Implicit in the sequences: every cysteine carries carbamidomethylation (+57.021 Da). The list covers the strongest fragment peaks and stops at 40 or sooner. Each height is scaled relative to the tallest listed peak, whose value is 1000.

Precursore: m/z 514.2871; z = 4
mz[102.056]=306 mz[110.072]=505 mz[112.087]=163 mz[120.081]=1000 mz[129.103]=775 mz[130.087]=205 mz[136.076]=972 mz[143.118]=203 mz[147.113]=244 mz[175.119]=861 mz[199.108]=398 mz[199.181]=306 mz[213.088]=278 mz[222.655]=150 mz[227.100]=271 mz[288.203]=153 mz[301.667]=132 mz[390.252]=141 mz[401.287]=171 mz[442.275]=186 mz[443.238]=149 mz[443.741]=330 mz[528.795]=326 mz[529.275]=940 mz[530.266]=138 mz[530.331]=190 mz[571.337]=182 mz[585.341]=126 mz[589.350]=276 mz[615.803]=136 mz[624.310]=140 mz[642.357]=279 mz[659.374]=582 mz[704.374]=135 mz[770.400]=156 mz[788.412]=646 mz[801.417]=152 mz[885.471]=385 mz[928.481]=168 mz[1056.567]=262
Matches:
  KASSRLENLGIPEEELLR [near certain, 99%]
Mods: none
Molecular formula: C88H152N26O30
Calculated mass: 2053.1168 Da
Precursor error: +1.2 ppm
Bonds covered: 9 of 17
Protein: Protein Dr1 (DR1, Q01658)
Residues: 103-120
Order not shown by the fragments: K1-N8, L9-G10
Assignments:
y1+: 175.12
y2+: 288.20
y3+: 401.29
y4+: 530.33
y5+: 659.37
y6+: 788.41
y7+: 885.47
y7++: 443.24
b8++: 443.74
b10++: 528.80
b11++: 585.34
y6-H2O+: 770.40
E immonium: 102.06
R-NH3 immonium: 112.09

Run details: Sample: Homo sapiens. Sample details: material: peripheral blood mononuclear cells; treatment: inflammatory stimulation; extract: cytoplasmic protein fraction; method: Q Exactive, shotgun LC-MS/MS. Enzymatic digestion was performed using trypsin. Fragmentation | HCD.